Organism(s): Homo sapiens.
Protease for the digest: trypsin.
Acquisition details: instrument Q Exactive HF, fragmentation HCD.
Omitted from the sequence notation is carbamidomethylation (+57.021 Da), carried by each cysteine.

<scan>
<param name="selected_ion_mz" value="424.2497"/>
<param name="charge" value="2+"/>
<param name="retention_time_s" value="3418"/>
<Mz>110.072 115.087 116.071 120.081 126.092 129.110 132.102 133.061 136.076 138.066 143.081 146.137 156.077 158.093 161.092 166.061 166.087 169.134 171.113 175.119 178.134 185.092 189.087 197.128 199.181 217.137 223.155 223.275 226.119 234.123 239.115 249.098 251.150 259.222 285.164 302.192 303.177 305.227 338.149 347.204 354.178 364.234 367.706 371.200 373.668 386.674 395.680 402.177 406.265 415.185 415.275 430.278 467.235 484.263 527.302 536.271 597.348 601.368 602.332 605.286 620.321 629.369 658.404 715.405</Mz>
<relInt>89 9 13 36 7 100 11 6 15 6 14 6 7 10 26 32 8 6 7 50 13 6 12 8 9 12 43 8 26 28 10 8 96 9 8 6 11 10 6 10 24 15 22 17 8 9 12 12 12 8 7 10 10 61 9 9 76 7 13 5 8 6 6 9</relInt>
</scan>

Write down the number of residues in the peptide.
Residues: 7.

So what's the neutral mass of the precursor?
The m/z less the proton mass (1.00728), all multiplied by 2, is 846.485 Da.

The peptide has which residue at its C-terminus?
It is arginine (R).

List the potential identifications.
LHIHTAR
Conf.: 99%

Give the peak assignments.
110.072,imm(H)
158.093,y1-NH3
175.119,y1
223.155,a2
234.123,y4-NH3(2+)
239.115,int(HT)
251.150,b2
347.204,y3
364.234,b3
367.706,y6(2+)
467.235,y4-NH3
484.263,y4
597.348,y5

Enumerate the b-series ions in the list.
b2 and b3.

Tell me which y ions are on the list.
y1, y3, y4, y5 and y6.

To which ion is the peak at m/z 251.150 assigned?
At m/z 251.150 the ion is b2, which denotes the first 2 residues (LH), charge 1+.